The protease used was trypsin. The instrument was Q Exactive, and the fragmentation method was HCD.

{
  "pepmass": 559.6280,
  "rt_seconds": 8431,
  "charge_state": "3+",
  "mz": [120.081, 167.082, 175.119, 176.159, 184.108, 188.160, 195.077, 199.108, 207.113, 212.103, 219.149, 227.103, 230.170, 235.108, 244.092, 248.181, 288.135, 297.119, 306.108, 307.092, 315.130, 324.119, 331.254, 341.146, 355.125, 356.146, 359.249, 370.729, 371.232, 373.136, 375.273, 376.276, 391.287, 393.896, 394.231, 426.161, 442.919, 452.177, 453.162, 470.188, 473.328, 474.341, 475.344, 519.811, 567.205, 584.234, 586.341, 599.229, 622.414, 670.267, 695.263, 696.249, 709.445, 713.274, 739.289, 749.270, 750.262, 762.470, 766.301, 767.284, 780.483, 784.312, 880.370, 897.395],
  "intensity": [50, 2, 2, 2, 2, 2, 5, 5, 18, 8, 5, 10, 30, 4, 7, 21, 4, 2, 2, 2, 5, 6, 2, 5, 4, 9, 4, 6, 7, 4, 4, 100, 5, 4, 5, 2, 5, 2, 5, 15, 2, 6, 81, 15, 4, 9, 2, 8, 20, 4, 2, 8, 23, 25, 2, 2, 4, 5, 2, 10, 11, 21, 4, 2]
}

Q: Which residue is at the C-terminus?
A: K (lysine).

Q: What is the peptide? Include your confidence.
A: NPEENEAIASFVK(+229.16)
Estimated confidence: 99%
Next best: none

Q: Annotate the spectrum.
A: 376.276: y1, 475.344: y2, 622.414: y3, 709.445: y4, 780.483: y5, 212.103: b2, 341.146: b3, 470.188: b4, 584.234: b5, 713.274: b6, 784.312: b7, 897.395: b8, 359.249: y1-NH3, 762.470: y5-H2O, 195.077: b2-NH3, 324.119: b3-NH3, 452.177: b4-H2O, 453.162: b4-NH3, 567.205: b5-NH3, 695.263: b6-H2O, 696.249: b6-NH3, 766.301: b7-H2O, 767.284: b7-NH3, 880.370: b8-NH3, 184.108: a2, 199.108: int PE-CO, 207.113: int SF-CO, 227.103: int PE, 235.108: int SF, 244.092: int EN, 297.119: int NEA-H2O, 315.130: int NEA, 355.125: int EEN-H2O, 356.146: int PEE, 373.136: int EEN, 599.229: int PEENE, 670.267: int PEENEA, 120.081: imm F, 230.170: whole tag

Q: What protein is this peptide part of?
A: Pulmonary surfactant-associated protein A1 (SFTPA1, Q8IWL2), residues 167 to 179; number of other genes with the same peptide: 1.

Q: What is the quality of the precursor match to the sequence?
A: Theoretical m/z 559.6279; mass error +0.1 ppm.

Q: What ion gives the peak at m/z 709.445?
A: Ion: y4. m/z: 709.445. Corresponds to the last 4 residues (SFVK), charge 1+.